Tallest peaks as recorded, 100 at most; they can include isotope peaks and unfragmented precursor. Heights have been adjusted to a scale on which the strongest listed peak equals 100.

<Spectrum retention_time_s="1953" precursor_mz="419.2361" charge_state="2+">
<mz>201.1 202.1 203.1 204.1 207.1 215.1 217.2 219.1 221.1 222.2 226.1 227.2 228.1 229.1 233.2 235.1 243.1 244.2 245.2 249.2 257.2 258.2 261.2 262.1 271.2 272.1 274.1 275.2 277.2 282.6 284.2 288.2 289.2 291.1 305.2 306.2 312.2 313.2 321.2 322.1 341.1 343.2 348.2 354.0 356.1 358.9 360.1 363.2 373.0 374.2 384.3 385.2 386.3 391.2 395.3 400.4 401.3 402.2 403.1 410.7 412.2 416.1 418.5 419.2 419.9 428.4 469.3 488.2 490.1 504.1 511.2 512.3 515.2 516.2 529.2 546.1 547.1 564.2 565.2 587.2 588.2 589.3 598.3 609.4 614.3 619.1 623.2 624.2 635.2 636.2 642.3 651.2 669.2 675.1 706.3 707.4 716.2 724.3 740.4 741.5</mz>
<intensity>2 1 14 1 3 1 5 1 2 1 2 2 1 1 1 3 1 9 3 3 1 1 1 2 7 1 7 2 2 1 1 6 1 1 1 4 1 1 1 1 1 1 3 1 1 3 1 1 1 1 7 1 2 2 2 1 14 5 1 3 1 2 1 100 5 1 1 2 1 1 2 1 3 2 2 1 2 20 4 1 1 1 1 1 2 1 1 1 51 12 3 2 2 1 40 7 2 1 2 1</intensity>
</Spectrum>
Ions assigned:
* 635.2 = y5
* 706.3 = y6
* 564.2 = y4
* 401.3 = y3
* 203.1 = b2
* 636.2 = y5+i
* 707.4 = y6+i
* 271.2 = y2-17
* 384.3 = y3-17
* 274.1 = b3
* 288.2 = y2
* 402.2 = y3+i
* 565.2 = y4+i
* 385.2 = y3-17+i
Ranking: {"MAAYIIR": "very high"}
Mods: none | Theoretical neutral mass: 836.4578 Da | Mass error: -0.2 ppm | Explained intensity: 44% | Bonds covered: 5 of 6 | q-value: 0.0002 | Protein match: Oligopeptide transport system permease protein AppB (appB, P42062) | Residues: 1-7 | Species: Bacillus subtilis | Order not fixed by the main ion series: I6-R7

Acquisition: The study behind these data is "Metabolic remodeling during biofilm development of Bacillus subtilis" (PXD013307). Species of origin: Bacillus subtilis subsp. subtilis NCIB 3610 = ATCC 6051 = DSM 10. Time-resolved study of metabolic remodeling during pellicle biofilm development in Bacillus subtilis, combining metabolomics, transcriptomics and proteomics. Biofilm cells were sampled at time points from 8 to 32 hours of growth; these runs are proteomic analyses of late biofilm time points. Conditions of this sample: strain: NCIB 3610; material: pellicle biofilm cells; time: 28 h. Proteins were proteolysed with trypsin. MS2 fragmentation method: HCD. Expect fragment mass errors of up to 0.5 m/z.